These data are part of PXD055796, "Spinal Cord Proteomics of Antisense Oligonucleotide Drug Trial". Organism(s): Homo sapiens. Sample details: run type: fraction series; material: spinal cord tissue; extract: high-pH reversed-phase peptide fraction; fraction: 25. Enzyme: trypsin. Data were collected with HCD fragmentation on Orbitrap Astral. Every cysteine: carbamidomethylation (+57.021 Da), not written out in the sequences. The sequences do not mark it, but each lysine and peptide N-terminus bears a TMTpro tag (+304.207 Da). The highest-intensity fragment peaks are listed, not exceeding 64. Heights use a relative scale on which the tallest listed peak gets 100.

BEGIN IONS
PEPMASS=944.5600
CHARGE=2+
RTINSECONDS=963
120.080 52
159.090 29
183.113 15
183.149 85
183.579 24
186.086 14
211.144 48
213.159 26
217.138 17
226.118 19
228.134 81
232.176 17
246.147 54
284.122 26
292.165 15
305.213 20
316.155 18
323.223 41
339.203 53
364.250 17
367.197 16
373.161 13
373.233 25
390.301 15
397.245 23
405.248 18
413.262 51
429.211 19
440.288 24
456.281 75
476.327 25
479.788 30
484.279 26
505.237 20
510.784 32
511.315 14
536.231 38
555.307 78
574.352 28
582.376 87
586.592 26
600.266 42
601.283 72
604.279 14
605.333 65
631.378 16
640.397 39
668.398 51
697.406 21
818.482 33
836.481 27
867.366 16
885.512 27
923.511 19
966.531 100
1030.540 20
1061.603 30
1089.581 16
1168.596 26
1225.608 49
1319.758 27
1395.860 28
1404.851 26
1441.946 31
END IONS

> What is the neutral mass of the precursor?
First m/z − 1.00728, then × 2: 1887.105 Da.

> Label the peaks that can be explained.
y_2+ +QV = 246.15; y_4+ +PI = 456.28; b_2+ +YS = 555.31; b_3+ +L = 668.40; b_5+ +PA = 836.48; b_6+ +S = 923.51; b_10+ = 1319.76; y_2-H2O+ = 228.13; b_5-H2O+ = 818.48; b_8-H2O+ = 1089.58; a_1+ = 440.29; a_3+ = 640.40; internal PIQ = 339.20; internal PSVI = 397.25; intact tag = 305.21

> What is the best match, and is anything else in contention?
1) YSLPASPSVILPIQV (confidence 99%)

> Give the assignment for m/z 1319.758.
m/z 1319.758 is labelled b_10+, which refers to the first 10 residues (YSLPASPSVI), charge 1+.